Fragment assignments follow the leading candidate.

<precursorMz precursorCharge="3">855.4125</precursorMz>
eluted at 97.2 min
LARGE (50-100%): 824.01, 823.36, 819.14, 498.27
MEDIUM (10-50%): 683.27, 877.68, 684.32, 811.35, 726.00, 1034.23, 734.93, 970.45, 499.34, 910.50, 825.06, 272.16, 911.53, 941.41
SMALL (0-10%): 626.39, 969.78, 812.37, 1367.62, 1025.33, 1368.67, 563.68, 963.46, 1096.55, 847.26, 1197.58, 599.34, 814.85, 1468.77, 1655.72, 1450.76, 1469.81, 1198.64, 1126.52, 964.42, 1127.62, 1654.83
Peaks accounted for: 272.16 (y2 +PR) | 498.27 (y4 +PE) | 626.39 (y5 +Q) | 683.27 (y6 +G) | 811.35 (y7 +Q) | 910.50 (y8 +V) | 1096.55 (y9 +W) | 1197.58 (y10 +T) | 599.34 (y10 2+) | 963.46 (b8) | 1126.52 (b9 +Y) | 563.68 (b9 2+) | 1367.62 (b11 +QL) | 1468.77 (b12 +T) | 734.93 (b12 2+) | 1654.83 (b13 +W) | 877.68 (b14 2+ +V) | 941.41 (b15 2+ +Q) | 970.45 (b16 2+ +G) | 1034.23 (b17 2+ +Q) | 1450.76 (b12-H2O) | 726.00 (b12-H2O 2+) | 819.14 (b13-H2O 2+) | 1025.33 (b17-H2O 2+ or b17-NH3 2+) | 499.34 (y4 M+1) | 812.37 (y7 M+1) | 964.42 (b8 M+1) | 1198.64 (y10 M+1) | 1368.67 (b11 M+1) | 1469.81 (b12 M+1) | 1655.72 (b13 M+1)
Putative peptide: [+229.1629]-SNSGDSADYQLTWVQGQPEPR (very high)
Mods: a TMT 6/10/11-plex tag on the N-terminus | Chemical formula: C107[13C]4H167N30[15N]O39 | Monoisotopic mass: 2563.2142 Da | Precursor error: +0.6 ppm | Bonds covered: 10 of 20 | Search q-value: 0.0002 | From protein: DExH-box ATP-dependent RNA helicase DExH5 (PAPYR_2086, A0ABQ8UQR5) | Protein positions: 2030-2050 | Organism: Paratrimastix pyriformis

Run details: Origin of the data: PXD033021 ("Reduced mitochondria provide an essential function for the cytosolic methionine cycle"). The sample originates from Paratrimastix pyriformis. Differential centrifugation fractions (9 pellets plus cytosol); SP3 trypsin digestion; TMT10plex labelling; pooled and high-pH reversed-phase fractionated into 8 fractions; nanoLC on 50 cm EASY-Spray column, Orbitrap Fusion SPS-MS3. Sample conditions: material: cells; tmt channels: differential centrifugation subcellular fractions (LOPIT). Protease used: trypsin. MS instrument: Orbitrap Fusion | fragmentation: CID. Expect fragment mass errors of up to 0.5 m/z.